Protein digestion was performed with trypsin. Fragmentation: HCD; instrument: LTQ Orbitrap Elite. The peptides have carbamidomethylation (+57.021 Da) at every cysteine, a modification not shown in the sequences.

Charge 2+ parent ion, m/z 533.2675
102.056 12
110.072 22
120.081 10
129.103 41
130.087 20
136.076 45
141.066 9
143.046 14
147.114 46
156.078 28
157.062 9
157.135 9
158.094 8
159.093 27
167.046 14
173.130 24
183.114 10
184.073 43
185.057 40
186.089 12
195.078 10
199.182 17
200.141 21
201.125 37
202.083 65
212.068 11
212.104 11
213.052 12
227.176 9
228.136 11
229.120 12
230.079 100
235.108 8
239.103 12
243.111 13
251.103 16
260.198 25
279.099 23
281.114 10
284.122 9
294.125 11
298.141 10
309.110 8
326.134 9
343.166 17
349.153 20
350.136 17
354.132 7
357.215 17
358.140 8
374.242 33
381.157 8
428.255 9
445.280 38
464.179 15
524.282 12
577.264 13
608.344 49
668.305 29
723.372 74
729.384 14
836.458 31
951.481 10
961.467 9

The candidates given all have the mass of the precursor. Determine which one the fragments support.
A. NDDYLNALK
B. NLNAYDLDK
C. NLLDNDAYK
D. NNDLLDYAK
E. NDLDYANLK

E (NDLDYANLK).

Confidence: confident
Peak labels: y1-H2O+ 129.103, y1-NH3+ 130.087, imm(Y) 136.076, y1+ 147.114, int. AN-CO 158.094, int. AN 186.089, int. NL-CO 200.141, int. DL-CO 201.125, a2+ 202.083, b2-H2O+ 212.068, b2-NH3+ 213.052, int. NL 228.136, int. DL 229.120, b2+ 230.079, int. YA 235.108, int. DY-CO 251.103, y2+ 260.198, int. DY 279.099, b3-NH3+ 326.134, b3+ 343.166, int. YAN 349.153, int. DYA 350.136, y3-NH3+ 357.215, y3+ 374.242, y4-NH3+ 428.255, y4+ 445.280, int. DYAN 464.179, y5+ 608.344, y6+ 723.372, y7+ 836.458, y8+ 951.481